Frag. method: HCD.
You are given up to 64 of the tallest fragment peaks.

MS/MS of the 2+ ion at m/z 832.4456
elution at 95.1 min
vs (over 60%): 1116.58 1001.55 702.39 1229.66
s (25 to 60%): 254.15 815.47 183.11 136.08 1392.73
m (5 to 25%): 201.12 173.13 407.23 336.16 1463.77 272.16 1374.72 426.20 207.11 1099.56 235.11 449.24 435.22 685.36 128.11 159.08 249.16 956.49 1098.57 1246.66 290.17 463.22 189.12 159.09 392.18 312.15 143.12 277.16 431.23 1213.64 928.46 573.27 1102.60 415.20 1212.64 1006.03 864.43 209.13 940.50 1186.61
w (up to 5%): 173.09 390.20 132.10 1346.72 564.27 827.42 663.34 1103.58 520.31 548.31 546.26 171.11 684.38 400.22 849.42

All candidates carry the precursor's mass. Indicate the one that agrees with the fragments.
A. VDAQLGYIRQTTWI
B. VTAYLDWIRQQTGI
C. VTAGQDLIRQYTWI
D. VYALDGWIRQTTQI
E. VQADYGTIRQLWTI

Answer B: VTAYLDWIRQQTGI. In terms of matched b and y ions, the counts are 2 for A, 18 for B, 7 for C, 2 for D and 1 for E.

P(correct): 99%
Interpreted peaks:
ion	m/z
y1	132.10
y2	189.12
y3	290.17
y6	702.39
y7	815.47
y8	1001.55
y9	1116.58
y10	1229.66
y11	1392.73
y12	1463.77
b2	201.12
b3	272.16
b4	435.22
b5	548.31
b6	663.34
b7	849.42
b10	1246.66
b11	1374.72
y2-H2O	171.11
y4-H2O	400.22
y6-H2O	684.38
y6-NH3	685.36
y9-H2O	1098.57
y9-NH3	1099.56
y10-NH3	1212.64
b2-H2O	183.11
b3-H2O	254.15
a2	173.13
a4	407.23
a5	520.31
a11	1346.72
int. TG	159.08
int. TA	173.09
int. AY-CO	207.11
int. AY	235.11
int. YL-CO	249.16
int. YL	277.16
int. TAY	336.16
int. YLD	392.18
int. LDW	415.20
int. TAYL	449.24
int. AYLD	463.22
Imm-Y	136.08
Imm-W	159.09
y10-NH3 iso1	1213.64